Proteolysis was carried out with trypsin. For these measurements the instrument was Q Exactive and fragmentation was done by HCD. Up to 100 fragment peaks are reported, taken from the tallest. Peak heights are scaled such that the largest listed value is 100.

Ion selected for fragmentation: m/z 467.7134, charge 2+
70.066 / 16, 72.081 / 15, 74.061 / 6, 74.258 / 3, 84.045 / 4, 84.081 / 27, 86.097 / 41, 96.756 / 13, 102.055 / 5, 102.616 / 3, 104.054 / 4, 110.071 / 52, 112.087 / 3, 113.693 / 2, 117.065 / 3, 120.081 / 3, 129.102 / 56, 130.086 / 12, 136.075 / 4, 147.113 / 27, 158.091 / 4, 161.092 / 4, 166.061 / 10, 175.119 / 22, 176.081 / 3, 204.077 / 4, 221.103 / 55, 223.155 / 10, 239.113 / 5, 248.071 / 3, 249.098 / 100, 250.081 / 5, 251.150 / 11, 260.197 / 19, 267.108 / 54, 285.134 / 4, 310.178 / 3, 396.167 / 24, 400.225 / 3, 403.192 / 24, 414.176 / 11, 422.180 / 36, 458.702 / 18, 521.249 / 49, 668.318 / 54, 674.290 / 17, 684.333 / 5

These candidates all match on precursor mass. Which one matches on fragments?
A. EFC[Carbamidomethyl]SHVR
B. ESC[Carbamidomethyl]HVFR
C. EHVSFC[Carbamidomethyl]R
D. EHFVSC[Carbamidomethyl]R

Candidate D. Matched b and y ions per candidate: 2 for A, 2 for B, 5 for C and 7 for D.

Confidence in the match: 99%
Ion assignments:
249.098  b2-H2O
267.108  b2
668.318  y5
110.071  imm. H
521.249  y4
422.180  y3
403.192  y6²⁺
396.167  b3-H2O
175.119  y1
72.081  imm. V
414.176  b3
102.055  a1
239.113  a2
158.091  y1-NH3
285.134  int. HF
84.045  imm. E-H2O
248.071  int. SC[Carbamidomethyl]
120.081  imm. F
112.087  imm. R-NH3